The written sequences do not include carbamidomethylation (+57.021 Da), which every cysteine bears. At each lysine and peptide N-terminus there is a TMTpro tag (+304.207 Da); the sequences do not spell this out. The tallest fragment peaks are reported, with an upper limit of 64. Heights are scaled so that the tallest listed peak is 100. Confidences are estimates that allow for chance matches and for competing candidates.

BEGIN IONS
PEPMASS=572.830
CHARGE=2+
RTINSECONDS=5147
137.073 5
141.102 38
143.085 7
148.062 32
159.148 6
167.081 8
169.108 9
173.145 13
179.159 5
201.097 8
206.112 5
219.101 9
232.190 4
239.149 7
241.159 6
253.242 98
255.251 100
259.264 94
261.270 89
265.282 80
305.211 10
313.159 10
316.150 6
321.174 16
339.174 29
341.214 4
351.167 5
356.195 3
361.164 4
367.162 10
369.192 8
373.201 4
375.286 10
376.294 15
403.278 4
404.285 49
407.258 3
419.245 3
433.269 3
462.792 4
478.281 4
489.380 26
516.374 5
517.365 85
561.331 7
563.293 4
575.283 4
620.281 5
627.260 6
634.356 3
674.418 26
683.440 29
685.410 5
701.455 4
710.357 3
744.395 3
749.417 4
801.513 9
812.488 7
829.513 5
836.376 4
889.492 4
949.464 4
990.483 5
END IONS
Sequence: VIPSQPAE (secure)
PTMs: only the fixed ones; Chemical formula: C45[13C]7H86N10[15N]2O16; Source protein: Oxysterol-binding protein (Osbpl11, A0A8C2MZI8); Residues the ladder does not order: P3-S4
What each peak is:
| m/z | ion |
|---|---|
| 148.062 | y1+ |
| 219.101 | y2+ |
| 316.150 | y3+ |
| 376.294 | a1+ |
| 404.285 | b1+ |
| 489.380 | a2+ |
| 517.365 | b2+ |
| 683.440 | b4-H2O+ |
| 701.455 | b4+ |
| 812.488 | b5-NH3+ |
| 829.513 | b5+ |

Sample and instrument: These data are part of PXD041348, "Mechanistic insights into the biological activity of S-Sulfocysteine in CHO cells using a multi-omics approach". The sample originates from Cricetulus griseus. Conditions of this sample: run type: fraction series; strain: CHO-K1 GS; material: cells; extract: tryptic peptides, high pH reversed-phase fraction; fraction: fraction 2. Enzymatic digestion was performed using trypsin. Measurements were performed with timsTOF Pro as the instrument.